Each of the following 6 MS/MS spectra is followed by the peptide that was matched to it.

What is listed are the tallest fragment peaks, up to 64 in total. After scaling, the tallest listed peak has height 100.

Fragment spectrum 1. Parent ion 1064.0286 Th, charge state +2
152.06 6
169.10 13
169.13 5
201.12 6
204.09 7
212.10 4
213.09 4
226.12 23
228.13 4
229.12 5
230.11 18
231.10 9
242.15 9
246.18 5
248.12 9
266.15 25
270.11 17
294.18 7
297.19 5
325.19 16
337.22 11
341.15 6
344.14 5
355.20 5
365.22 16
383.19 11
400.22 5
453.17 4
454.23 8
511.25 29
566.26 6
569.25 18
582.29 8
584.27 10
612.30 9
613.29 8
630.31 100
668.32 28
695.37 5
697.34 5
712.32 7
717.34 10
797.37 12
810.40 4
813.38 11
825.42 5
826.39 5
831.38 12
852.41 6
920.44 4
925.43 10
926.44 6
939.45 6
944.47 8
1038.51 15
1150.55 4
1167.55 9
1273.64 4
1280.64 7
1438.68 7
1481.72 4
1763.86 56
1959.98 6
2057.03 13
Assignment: APPVPGAVSGGSGEVDELFDVK
Posterior probability: 90%
Residues the ladder does not order: A1-P2, P5-V8, S9-S12, G13-D20, V21-K22
Interpreted peaks:
- b2, 169.10
- y2, 246.18
- b3, 266.15
- a4, 337.22
- b4, 365.22
- y10, 1150.55
- y14, 1438.68

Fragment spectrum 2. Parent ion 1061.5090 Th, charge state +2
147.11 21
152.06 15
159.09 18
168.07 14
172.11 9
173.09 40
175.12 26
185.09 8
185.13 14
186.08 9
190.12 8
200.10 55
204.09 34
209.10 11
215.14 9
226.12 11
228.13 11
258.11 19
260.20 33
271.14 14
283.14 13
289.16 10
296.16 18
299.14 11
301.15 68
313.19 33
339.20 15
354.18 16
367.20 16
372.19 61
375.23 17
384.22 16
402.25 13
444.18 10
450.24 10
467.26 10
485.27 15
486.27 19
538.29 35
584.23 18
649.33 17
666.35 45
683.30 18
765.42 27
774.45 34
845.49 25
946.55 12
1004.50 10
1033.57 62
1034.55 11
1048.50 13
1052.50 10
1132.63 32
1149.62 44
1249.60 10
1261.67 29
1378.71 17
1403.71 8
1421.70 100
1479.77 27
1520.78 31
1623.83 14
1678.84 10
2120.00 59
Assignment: AGEADGTVC(cam)EVSTAGTTLLNR
Posterior probability: 99%
Residues the ladder does not order: A1-E3, A4-D5, G6-T7, G15-L18
Interpreted peaks:
- y1, 175.12
- b3, 258.11
- y2, 289.16
- y3, 402.25
- b5, 444.18
- b7-H2O, 584.23
- b8-H2O, 683.30
- y7, 774.45
- y8, 845.49
- y9, 946.55
- y10, 1033.57
- parent-H2O 2+, 1052.50
- y11, 1132.63
- y12, 1261.67
- y13-H2O, 1403.71
- y13, 1421.70
- y14, 1520.78
- y16, 1678.84

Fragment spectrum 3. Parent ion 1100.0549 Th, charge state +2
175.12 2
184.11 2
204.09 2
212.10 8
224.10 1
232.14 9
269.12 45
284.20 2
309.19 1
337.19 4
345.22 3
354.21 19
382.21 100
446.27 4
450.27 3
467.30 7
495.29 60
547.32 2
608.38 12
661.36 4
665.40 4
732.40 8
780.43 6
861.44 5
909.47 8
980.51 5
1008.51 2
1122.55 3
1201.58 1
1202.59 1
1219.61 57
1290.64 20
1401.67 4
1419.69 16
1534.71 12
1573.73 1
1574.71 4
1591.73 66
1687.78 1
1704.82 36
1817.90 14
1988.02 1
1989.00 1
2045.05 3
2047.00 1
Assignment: (ac)-PGGLLLGEEAPDFEANTTIGR
Posterior probability: 90%
Residues the ladder does not order: P1-D12
Interpreted peaks:
- y1, 175.12
- y2, 232.14
- y3, 345.22
- y4, 446.27
- y5, 547.32
- y6, 661.36
- y7, 732.40
- y8, 861.44
- y9, 1008.51

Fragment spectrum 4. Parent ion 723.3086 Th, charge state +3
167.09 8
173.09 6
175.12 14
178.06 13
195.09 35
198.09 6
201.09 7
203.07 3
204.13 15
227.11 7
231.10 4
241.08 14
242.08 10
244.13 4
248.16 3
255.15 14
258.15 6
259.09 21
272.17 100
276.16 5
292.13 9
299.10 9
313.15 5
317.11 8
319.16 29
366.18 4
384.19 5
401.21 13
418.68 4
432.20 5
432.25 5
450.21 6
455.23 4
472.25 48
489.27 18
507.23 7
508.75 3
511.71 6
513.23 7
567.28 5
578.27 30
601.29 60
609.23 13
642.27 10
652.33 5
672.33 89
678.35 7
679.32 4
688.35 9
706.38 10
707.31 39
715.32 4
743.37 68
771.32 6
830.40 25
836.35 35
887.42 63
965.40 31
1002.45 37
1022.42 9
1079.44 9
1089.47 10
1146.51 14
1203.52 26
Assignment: GHPSAGAEEEGGSDGSAAEAEPR
Posterior probability: 99%
Residues the ladder does not order: G1-H2, P3-A5
Interpreted peaks:
- a2, 167.09
- internal AE-CO, 173.09
- y1, 175.12
- b2, 195.09
- internal AE, 201.09
- internal SD, 203.07
- y2-NH3, 255.15
- y2, 272.17
- internal PSAG, 313.15
- internal GGSD, 317.11
- y3-NH3, 384.19
- y3, 401.21
- b9 2+, 418.68
- b5-H2O, 432.20
- b5, 450.21
- y4-NH3, 455.23
- y4, 472.25
- b6, 507.23
- b11 2+, 511.71
- internal PSAGAE, 513.23
- b7, 578.27
- y5, 601.29
- y6, 672.33
- b8, 707.31
- y7, 743.37
- y8, 830.40
- b9, 836.35
- y9, 887.42
- b10, 965.40
- y10, 1002.45
- b11, 1022.42
- b12, 1079.44
- y12, 1146.51
- y13, 1203.52

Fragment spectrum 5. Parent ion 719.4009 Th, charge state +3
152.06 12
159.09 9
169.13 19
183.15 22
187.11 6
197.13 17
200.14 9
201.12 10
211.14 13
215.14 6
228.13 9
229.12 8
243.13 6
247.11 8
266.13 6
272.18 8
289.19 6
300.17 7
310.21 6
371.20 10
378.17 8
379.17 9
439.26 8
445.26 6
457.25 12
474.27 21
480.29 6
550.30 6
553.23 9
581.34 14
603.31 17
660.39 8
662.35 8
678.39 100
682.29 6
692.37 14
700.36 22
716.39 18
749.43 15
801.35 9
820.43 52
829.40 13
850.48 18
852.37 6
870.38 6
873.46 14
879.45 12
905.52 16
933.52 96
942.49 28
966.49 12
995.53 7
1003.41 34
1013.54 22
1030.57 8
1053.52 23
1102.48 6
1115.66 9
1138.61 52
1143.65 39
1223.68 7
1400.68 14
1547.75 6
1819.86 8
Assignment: (pyro)-QLVRPDQLPIYTAPPLHSK
Posterior probability: 99%
Residues the ladder does not order: Q1-R4, P5-D6, P15-L16, H17-K19
Interpreted peaks:
- internal LP-CO, 183.15
- a2, 197.13
- internal LP, 211.14
- y3, 371.20
- internal PPLH, 445.26
- b4, 480.29
- y5, 581.34
- y6-H2O, 660.39
- y6, 678.39
- b6, 692.37
- y7, 749.43
- b7, 820.43
- y8, 850.48
- a8, 905.52
- b8, 933.52
- y9-H2O, 995.53
- y9, 1013.54
- b9, 1030.57
- a10, 1115.66
- b10, 1143.65
- y11, 1223.68

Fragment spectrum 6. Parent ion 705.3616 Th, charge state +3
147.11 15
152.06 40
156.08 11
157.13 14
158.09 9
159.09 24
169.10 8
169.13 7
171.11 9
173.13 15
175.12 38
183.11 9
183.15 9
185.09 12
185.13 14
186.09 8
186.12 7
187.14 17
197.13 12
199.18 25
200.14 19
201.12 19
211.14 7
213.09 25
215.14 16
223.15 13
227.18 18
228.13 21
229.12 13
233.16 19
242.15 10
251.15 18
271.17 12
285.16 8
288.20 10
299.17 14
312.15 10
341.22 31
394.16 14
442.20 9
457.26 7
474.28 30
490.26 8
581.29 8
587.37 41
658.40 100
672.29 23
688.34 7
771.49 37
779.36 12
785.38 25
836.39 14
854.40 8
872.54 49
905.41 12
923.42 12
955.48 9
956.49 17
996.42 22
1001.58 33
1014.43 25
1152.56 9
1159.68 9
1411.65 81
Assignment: ESTIHTQGC(cam)VETIAIWLR
Posterior probability: 99%
Residues the ladder does not order: E1-G8
Interpreted peaks:
- internal IA-CO, 157.13
- y1-NH3, 158.09
- immonium W, 159.09
- y1, 175.12
- internal IA, 185.13
- internal QG, 186.09
- internal TI-CO, 187.14
- internal TI-H2O, 197.13
- internal VE-CO, 201.12
- internal TI, 215.14
- internal IH-CO, 223.15
- internal VE, 229.12
- internal IH, 251.15
- y2, 288.20
- y3-NH3, 457.26
- y3, 474.28
- y4, 587.37
- y5, 658.40
- y6, 771.49
- b8-H2O, 836.39
- b8, 854.40
- y7, 872.54
- b9-H2O, 996.42
- y8, 1001.58
- b9, 1014.43

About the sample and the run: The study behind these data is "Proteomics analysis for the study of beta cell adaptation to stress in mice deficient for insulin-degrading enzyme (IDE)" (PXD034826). The biological material was derived from Mus musculus. The study asks how deficiency of insulin-degrading enzyme (IDE) affects protein homeostasis and the unfolded protein response in pancreatic beta cells. Islets from three IDE knockout and three wild-type non-obese diabetic (NOD) mice were compared by label-free proteomics, each sample injected three times. The digestion used trypsin. Measured on timsTOF. Peaks come from MaxQuant's processed lists, in which most multiply charged fragments are given as 1+.